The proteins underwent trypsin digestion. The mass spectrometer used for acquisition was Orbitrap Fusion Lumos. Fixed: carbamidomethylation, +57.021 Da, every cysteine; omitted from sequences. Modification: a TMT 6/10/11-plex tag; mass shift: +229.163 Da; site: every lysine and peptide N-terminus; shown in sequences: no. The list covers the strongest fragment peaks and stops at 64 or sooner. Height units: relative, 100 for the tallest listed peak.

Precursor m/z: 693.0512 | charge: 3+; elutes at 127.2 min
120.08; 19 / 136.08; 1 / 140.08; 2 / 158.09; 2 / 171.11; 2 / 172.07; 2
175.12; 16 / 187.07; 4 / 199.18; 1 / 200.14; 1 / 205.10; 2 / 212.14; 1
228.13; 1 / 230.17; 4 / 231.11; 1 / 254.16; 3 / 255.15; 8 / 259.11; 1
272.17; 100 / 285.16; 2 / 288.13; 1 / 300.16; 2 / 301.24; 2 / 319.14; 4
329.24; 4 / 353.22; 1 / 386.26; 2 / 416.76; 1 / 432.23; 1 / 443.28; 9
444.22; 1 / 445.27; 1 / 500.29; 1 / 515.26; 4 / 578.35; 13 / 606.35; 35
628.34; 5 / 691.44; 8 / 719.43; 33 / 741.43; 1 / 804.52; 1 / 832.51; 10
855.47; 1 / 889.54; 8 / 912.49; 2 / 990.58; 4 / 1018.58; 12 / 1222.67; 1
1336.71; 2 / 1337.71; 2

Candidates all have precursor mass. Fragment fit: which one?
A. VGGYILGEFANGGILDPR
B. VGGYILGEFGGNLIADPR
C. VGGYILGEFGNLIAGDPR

Answer: C

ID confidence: almost certain, 99%
Fragment ions:
175.12 → y1
272.17 → y2
444.22 → y4
515.26 → y5
628.34 → y6
741.43 → y7
855.47 → y8
912.49 → y9
329.24 → b1
386.26 → b2
443.28 → b3
606.35 → b4
719.43 → b5
832.51 → b6
889.54 → b7
1018.58 → b8
1222.67 → b10
1336.71 → b11
158.09 → y1-NH3
254.16 → y2-H2O
255.15 → y2-NH3
301.24 → a1
578.35 → a4
691.44 → a5
804.52 → a6
990.58 → a8
171.11 → int(LG)
172.07 → int(GN)
187.07 → int(GE)
200.14 → int(NL-CO)
205.10 → int(FG)
228.13 → int(NL)
285.16 → int(GNL)
300.16 → int(LGE)
319.14 → int(FGN)
432.23 → int(FGNL)
120.08 → immonium F
136.08 → immonium Y
230.17 → cleaved tag
1337.71 → b11 iso1